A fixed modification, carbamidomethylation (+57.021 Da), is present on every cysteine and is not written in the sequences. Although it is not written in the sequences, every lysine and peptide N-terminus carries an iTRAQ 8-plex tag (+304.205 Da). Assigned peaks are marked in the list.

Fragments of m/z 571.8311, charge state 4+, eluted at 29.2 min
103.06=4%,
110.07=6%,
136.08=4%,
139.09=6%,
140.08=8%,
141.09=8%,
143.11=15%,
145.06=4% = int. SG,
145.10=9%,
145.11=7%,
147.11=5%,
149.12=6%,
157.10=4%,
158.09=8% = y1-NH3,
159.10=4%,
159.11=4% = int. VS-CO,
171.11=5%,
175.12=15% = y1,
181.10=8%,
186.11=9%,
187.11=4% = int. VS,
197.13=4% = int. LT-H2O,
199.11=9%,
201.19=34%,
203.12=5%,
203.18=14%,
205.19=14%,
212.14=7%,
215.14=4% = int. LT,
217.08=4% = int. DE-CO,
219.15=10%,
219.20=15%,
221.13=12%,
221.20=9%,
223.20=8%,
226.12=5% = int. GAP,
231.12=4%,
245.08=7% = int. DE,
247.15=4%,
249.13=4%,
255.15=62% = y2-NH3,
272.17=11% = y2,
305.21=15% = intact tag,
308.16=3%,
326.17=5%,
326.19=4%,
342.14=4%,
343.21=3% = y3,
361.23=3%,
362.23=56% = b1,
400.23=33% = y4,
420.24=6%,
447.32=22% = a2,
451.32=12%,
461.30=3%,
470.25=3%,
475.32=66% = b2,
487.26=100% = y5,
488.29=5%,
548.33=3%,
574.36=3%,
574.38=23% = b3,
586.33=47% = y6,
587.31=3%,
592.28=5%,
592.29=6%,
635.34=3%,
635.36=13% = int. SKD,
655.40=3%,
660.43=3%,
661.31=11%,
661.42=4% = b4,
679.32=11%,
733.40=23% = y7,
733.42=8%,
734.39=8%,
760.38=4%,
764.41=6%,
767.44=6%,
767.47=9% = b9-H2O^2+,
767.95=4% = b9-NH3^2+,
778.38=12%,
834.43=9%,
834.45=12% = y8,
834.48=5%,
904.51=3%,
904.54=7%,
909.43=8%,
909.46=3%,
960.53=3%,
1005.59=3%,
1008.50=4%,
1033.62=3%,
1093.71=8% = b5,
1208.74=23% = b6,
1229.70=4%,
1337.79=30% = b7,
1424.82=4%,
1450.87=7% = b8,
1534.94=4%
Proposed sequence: GIVSKDELTFVSGAPR
Probability correct: 99%
Formula: C88[13C]14H170N26[15N]2O30; Calculated monoisotopic mass: 2283.3048 Da; Explained intensity: 57%; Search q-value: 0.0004; Source protein: Integrin subunit alpha 6 (ITGA6, A0ABI7ZUC6); Precursor neutral mass: 2283.295 Da; Order not fixed by the main ion series: none

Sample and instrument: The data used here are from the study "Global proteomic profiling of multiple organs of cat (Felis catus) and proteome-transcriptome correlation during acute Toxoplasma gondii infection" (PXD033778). Taxon: Felis catus. Recorded for this sample: time: 7 days post-infection. Digestion enzyme: trypsin. Spectrometer: TripleTOF 5600.